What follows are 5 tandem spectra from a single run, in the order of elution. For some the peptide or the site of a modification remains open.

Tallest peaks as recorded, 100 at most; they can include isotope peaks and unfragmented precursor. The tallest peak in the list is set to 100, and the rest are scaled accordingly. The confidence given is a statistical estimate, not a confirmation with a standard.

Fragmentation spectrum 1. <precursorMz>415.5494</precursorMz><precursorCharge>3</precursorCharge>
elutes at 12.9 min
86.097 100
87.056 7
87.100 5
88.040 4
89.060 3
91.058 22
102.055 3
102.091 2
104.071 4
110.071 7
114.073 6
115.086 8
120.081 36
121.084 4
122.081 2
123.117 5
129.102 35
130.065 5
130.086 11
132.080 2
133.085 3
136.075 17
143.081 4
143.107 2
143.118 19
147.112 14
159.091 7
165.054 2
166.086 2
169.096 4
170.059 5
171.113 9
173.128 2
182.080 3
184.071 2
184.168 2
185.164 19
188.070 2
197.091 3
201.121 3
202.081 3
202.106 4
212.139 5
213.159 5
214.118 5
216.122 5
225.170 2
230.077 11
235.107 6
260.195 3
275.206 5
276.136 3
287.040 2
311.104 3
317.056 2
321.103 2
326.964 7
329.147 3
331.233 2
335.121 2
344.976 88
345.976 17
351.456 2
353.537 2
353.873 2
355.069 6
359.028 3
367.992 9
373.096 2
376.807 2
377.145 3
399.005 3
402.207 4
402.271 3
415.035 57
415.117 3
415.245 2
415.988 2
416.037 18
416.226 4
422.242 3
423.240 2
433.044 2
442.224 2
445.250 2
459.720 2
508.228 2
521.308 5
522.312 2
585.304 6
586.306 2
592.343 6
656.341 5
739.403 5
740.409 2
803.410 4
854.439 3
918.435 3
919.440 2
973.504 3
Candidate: IVNDFAYM[+15.9949]KK (0.99)
Mods: oxidation on M8
Cleavages seen: 8 of 9
Fragment matches: 147.112 [y1]; 275.206 [y2]; 422.242 [y3]; 585.304 [y4]; 656.341 [y5]; 803.410 [y6]; 402.207 [y6++]; 918.435 [y7]; 459.720 [y7++]; 213.159 [b2]; 442.224 [b4]; 129.102 [y1-H2O]; 130.086 [y1-NH3]; 521.308 [y4-CH4SO]; 592.343 [y5-CH4SO]; 854.439 [y7-CH4SO]; 508.228 [y8-NH3++]; 185.164 [a2]; 329.147 [VND internal]; 377.145 [NDF internal]; 86.097 [imm(L/I)]; 87.056 [imm(N)]; 88.040 [imm(D)]; 120.081 [imm(F)]; 136.075 [imm(Y)]; 87.100 [imm(L/I) iso1]; 121.084 [imm(F) iso1]; 522.312 [y4-CH4SO iso1]; 586.306 [y4 iso1]; 919.440 [y7 iso1]

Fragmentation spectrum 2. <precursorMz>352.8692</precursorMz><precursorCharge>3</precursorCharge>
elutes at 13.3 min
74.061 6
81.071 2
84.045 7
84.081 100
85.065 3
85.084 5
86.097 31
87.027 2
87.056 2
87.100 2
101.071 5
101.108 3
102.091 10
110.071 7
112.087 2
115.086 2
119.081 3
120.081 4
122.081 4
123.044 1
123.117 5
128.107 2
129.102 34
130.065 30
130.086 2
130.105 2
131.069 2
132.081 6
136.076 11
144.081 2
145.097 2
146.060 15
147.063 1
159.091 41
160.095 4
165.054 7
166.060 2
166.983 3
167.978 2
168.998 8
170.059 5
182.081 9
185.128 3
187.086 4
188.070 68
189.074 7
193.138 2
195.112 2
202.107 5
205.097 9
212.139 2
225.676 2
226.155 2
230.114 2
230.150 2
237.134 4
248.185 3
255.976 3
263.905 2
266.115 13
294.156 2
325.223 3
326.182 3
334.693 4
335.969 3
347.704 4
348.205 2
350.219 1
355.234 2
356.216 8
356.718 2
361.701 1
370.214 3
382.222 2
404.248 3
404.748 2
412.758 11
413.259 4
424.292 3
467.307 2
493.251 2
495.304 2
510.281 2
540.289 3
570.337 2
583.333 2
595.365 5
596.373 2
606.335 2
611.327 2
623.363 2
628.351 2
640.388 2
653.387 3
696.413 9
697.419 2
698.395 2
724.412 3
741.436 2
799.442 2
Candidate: KTQGPRALW (0.95)
Mods: none
Cleavages seen: 4 of 8
Fragment matches: 205.097 [y1]; 230.150 [b2]; 334.693 [b6++]; 370.214 [b7++]; 187.086 [y1-H2O]; 212.139 [b2-H2O]; 326.182 [b6-NH3++]; 361.701 [b7-NH3++]; 101.108 [a1]; 74.061 [imm(T)]; 84.045 [imm(Q-NH3)]; 84.081 [imm(K-NH3)]; 86.097 [imm(L/I)]; 101.071 [imm(Q)]; 112.087 [imm(R-NH3)]; 159.091 [imm(W)]; 85.084 [imm(K-NH3) iso1]; 87.100 [imm(L/I) iso1]; 160.095 [imm(W) iso1]

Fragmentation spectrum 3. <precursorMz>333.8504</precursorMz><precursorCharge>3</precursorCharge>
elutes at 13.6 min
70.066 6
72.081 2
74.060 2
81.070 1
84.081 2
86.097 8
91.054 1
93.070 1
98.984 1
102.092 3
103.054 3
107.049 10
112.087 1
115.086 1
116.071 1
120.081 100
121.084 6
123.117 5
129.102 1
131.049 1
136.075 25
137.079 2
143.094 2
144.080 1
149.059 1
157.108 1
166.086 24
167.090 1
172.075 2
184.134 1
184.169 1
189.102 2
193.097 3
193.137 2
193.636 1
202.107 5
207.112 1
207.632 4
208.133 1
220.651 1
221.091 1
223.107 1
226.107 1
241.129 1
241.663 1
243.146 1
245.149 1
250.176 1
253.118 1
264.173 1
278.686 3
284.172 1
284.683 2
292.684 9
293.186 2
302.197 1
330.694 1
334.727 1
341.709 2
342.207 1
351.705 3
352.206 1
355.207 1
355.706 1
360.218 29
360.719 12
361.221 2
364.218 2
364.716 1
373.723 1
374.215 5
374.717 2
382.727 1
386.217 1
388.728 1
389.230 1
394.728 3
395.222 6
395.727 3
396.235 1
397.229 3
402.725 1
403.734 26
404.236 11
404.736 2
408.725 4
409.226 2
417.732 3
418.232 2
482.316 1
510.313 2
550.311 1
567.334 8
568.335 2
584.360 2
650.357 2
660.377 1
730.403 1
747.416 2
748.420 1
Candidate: RTRIGYSF (0.95)
Mods: none
Cleavages seen: 5 of 7
Fragment matches: 166.086 [y1]; 253.118 [y2]; 207.632 [b3++]; 264.173 [b4++]; 584.360 [b5]; 292.684 [b5++]; 374.215 [b6++]; 417.732 [b7++]; 241.129 [b2-NH3]; 397.229 [b3-NH3]; 510.313 [b4-NH3]; 567.334 [b5-NH3]; 284.172 [b5-NH3++]; 730.403 [b6-NH3]; 408.725 [b7-H2O++]; 193.097 [GY-CO internal]; 221.091 [GY internal]; 74.060 [imm(T)]; 86.097 [imm(L/I)]; 112.087 [imm(R-NH3)]; 120.081 [imm(F)]; 136.075 [imm(Y)]; 121.084 [imm(F) iso1]; 137.079 [imm(Y) iso1]; 167.090 [y1 iso1]; 208.133 [b3++ iso1]; 293.186 [b5++ iso1]; 374.717 [b6++ iso1]; 409.226 [b7-H2O++ iso1]; 418.232 [b7++ iso1]; 568.335 [b5-NH3 iso1]

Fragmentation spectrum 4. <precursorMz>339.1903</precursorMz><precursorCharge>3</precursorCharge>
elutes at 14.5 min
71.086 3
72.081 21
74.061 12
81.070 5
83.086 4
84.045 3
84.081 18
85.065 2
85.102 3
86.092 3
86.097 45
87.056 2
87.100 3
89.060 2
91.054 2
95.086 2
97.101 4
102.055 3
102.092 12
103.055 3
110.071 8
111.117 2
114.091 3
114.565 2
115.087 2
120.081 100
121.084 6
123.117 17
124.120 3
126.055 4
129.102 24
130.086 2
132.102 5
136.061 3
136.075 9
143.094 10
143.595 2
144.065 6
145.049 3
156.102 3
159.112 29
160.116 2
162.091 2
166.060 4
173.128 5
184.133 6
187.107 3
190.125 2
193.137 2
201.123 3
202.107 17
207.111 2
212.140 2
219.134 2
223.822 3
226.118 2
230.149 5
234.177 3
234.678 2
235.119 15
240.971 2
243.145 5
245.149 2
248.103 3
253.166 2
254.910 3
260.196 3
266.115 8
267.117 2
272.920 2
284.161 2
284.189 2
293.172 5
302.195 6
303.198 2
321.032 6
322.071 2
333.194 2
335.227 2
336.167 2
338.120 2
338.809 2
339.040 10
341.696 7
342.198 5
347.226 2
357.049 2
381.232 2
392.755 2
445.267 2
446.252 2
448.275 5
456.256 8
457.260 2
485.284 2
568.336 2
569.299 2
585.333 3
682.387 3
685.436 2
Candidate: FSVPHTKSL (0.99)
Mods: none
Cleavages seen: 6 of 8
Fragment matches: 132.102 [y1]; 219.134 [y2]; 347.226 [y3]; 448.275 [y4]; 585.333 [y5]; 293.172 [y5++]; 682.387 [y6]; 341.696 [y6++]; 114.091 [y1-H2O]; 201.123 [y2-H2O]; 284.161 [y5-H2O++]; 207.111 [a2]; 336.167 [PHT internal]; 72.081 [imm(V)]; 74.061 [imm(T)]; 84.081 [imm(K-NH3)]; 86.097 [imm(L/I)]; 110.071 [imm(H)]; 120.081 [imm(F)]; 87.100 [imm(L/I) iso1]; 121.084 [imm(F) iso1]; 342.198 [y6++ iso1]

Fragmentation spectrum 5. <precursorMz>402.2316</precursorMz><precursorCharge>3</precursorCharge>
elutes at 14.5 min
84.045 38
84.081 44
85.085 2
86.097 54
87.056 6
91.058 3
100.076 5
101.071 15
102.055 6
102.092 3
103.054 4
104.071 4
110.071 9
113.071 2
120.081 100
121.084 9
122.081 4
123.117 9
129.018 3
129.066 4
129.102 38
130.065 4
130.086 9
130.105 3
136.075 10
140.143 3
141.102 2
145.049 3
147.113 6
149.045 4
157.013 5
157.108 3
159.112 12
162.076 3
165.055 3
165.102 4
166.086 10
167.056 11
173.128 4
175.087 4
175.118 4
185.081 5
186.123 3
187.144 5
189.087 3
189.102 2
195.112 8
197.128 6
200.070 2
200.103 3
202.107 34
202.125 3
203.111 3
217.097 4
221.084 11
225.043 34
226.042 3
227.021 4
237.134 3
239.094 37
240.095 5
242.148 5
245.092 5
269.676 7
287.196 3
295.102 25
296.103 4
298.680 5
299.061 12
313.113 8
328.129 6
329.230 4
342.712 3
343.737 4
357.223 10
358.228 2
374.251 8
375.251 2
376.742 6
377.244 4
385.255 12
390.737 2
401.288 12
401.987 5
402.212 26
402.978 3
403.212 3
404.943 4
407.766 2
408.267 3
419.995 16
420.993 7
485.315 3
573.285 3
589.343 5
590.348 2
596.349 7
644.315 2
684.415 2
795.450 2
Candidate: RSIKAQLQNF (0.60)
Fragment matches: 166.086 [y1]; 357.223 [b3]; 485.315 [b4]; 684.415 [b6]; 342.712 [b6++]; 269.676 [b5-H2O++]; 390.737 [b7-NH3++]; 329.230 [a3]; 84.045 [imm(Q-NH3)]; 84.081 [imm(K-NH3)]; 86.097 [imm(L/I)]; 87.056 [imm(N)]; 101.071 [imm(Q)]; 120.081 [imm(F)]; 85.085 [imm(K-NH3) iso1]; 121.084 [imm(F) iso1]; 358.228 [b3 iso1]

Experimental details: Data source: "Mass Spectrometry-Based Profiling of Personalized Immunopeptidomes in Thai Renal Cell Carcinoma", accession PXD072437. Sampled organism(s): Homo sapiens. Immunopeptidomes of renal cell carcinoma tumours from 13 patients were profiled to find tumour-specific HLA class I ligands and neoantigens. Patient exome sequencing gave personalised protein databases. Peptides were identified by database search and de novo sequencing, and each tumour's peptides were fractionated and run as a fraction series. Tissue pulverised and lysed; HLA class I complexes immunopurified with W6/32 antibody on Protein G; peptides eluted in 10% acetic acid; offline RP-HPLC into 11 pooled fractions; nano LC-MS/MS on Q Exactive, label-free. Sample conditions: material: kidney tumour tissue; clinical group: renal cell carcinoma; extract: HLA class I immunopeptides (W6/32 immunoprecipitation); fraction: 2. Take into account that no protease digestion was applied to these peptides. The experiment used Q Exactive HF as its mass spectrometer.